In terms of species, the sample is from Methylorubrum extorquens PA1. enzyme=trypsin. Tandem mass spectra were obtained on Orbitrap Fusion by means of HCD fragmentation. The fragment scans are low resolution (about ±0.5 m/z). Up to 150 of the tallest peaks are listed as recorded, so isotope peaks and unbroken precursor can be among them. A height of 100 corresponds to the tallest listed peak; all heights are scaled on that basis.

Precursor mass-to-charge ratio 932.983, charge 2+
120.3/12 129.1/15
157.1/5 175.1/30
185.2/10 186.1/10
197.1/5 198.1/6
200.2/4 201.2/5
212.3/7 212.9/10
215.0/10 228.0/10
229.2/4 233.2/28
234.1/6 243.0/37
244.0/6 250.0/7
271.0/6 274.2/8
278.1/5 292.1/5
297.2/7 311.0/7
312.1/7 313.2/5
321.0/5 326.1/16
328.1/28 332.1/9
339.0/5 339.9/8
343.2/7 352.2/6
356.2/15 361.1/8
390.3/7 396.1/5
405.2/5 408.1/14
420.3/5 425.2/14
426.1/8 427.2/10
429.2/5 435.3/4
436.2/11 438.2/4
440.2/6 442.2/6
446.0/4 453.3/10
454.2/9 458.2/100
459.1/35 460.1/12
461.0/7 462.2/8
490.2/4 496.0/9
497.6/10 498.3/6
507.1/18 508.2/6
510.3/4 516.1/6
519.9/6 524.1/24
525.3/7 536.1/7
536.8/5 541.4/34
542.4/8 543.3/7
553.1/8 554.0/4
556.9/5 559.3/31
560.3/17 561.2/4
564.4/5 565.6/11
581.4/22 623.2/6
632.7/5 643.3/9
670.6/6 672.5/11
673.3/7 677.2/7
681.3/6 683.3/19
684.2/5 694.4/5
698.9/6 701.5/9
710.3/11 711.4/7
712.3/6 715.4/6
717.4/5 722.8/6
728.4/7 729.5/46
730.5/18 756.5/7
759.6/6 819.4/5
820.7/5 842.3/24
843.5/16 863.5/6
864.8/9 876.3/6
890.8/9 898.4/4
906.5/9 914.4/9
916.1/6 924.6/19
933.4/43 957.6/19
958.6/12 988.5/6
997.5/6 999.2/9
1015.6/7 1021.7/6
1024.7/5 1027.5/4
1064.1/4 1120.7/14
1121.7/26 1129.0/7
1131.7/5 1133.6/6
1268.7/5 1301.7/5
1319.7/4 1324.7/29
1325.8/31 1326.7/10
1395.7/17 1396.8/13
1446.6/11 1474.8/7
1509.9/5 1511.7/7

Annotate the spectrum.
[(175.1, "y(1)"), (274.2, "y(2)"), (458.2, "y(4)"), (559.3, "y(5)"), (672.5, "y(6)"), (729.5, "y(7)"), (957.6, "y(9)"), (1120.7, "y(10)"), (1324.7, "y(12)"), (1395.7, "y(13)"), (1509.9, "y(14)"), (129.1, "b(2)"), (243.0, "b(3)"), (356.2, "b(4)"), (541.4, "b(6)"), (343.2, "y(3)-18"), (453.3, "b(5)-17"), (728.4, "b(8)-17"), (215.0, "a(3)"), (328.1, "a(4)"), (717.4, "a(8)"), (459.1, "y(4) 13C"), (730.5, "y(7) 13C"), (958.6, "y(9) 13C"), (1396.8, "y(13) 13C")]

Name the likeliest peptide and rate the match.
{"GANLNAGFYDLGLTPSVR": "firm"}

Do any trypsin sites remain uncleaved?
Count: 0.

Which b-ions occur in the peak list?
b2, b3, b4 and b6.

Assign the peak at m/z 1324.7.
m/z 1324.7 is due to y(12), that is, the last 12 residues (GFYDLGLTPSVR), charge 1+.